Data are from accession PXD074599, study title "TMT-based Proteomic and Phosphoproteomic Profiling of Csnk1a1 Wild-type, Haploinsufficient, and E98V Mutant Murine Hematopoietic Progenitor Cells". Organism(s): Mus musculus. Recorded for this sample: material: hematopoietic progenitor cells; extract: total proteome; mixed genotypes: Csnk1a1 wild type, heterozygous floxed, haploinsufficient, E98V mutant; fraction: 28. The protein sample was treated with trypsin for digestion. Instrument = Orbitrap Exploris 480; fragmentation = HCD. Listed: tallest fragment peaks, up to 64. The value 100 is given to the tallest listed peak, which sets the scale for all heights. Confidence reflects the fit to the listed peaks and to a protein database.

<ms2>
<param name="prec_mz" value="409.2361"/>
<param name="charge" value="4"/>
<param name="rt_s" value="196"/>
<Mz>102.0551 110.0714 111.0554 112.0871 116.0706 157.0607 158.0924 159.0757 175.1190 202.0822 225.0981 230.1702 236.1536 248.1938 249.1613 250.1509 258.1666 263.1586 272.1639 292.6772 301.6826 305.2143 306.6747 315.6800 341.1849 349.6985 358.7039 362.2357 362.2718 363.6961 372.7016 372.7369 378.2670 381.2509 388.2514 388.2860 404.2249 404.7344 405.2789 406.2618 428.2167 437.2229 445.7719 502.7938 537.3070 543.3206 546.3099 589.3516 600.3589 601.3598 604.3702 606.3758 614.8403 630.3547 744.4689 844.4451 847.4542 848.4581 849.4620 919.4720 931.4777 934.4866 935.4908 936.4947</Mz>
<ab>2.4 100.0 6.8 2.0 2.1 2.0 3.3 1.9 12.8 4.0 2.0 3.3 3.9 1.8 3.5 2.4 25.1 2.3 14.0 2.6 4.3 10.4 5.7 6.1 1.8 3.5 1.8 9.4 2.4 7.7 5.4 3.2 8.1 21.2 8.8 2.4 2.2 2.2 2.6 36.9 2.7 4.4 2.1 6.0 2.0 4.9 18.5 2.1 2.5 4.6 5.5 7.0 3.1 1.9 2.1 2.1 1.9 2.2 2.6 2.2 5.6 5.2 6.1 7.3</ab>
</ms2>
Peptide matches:
#1 [+304.2071]-THSNEPGK[+304.2071]R | high, 98%
Modifications: a TMTpro tag on the N-terminus and a TMTpro tag on K8 | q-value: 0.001 | Protein match: E3 ubiquitin-protein ligase makorin-2 (Mkrn2, Q9ERV1) | Precursor neutral mass: 1632.915 Da
Assigned peaks: 110.0714 = imm H, 406.2618 = b1, 381.2509 = y4²⁺, 546.3099 = y7²⁺, 272.1639 = b2²⁺, 175.1190 = y1, 305.2143 = tag ion, 378.2670 = a1, 363.6961 = b4-H2O²⁺, 315.6800 = b3²⁺, 502.7938 = y6²⁺, 306.6747 = b3-H2O²⁺, 372.7016 = b4²⁺, 543.3206 = b2, 437.2229 = b5²⁺, 202.0822 = internal SN, 158.0924 = y1-NH3, 372.7369 = y4-NH3²⁺, 614.8403 = y8²⁺, 428.2167 = b5-H2O²⁺, 102.0551 = imm E, 263.1586 = b2-H2O²⁺, 404.7344 = parent-H2O⁴⁺, 445.7719 = y5²⁺, 744.4689 = y4-NH3, 537.3070 = y7-H2O²⁺, 112.0871 = imm R-NH3, 225.0981 = internal HS, 630.3547 = b3